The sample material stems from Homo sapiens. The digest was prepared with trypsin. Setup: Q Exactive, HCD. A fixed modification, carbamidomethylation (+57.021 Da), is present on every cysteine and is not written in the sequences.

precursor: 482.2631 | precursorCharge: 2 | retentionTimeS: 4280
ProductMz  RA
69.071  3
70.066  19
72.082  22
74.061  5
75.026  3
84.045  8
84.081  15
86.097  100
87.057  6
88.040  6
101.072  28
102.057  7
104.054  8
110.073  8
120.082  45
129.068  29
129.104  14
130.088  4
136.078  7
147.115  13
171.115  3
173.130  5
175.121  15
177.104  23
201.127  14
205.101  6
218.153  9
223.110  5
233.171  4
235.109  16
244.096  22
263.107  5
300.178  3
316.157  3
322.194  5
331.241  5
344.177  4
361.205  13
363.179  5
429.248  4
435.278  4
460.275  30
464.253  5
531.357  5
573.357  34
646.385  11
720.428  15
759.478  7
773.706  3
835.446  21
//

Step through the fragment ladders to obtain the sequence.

Since the precursor at m/z 482.2631 has charge 2+, its neutral mass is 962.512 Da.

Here is the y series, read from the C-terminus and starting from water plus a proton (19.018):
y1 175.121: +156.103 = R
y2 361.205: +186.084 = W
y3 460.275: +99.070 = V
y4 573.357: +113.082 = L/I
y5 720.428: +147.071 = F
y6 835.446: +115.018 = D
The gap from the last y ion to the whole peptide (MH+) is 128.07, which corresponds to perhaps Q, or A + G (order unknown)

b series from the N-terminal end, starting value H+ (1.007):
b ion 129.068: +128.061 = perhaps Q, or A + G (order unknown)
b ion 244.096: +115.028 = D

Sequence with mass gaps: <128.061>DFLVWR. L = Leu or Ile.

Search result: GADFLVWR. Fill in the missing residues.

- GA: calculated 128.059, observed 128.061
Its calculated mass is 962.497 Da, and the precursor gives 962.512.

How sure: secure
Fragment matches:
y1 175.12
y2 361.21
y3 460.28
y4 573.36
y5 720.43
y6 835.45
b2 129.07
b3 244.10
y2-NH3 344.18
a2 101.07
int DF-CO 235.11
int DF 263.11
imm. V 72.08
imm. L/I 86.10
imm. D 88.04
imm. F 120.08